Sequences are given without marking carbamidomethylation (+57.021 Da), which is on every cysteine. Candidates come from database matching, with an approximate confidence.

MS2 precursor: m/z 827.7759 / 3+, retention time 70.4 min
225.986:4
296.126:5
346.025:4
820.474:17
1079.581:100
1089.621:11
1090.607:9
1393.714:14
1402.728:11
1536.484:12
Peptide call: AVRPAPVEPATPSEPPQNANPITK
Match probability: 60%
Alternative assignments: none
Marked peaks: y10 (1079.581), b8 (820.474), b14 (1402.728), b11 (1089.621)

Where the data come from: Organism(s): Salmonella enterica subsp. enterica serovar Typhimurium str. 14028S. The sample: strain: 14028s (NCTC 12023); genotype: wild type; material: whole cell lysate; treatment: growth temperature 20 °C; medium: LB medium. The peptides come from proteins digested with trypsin. MS instrument: Q Exactive.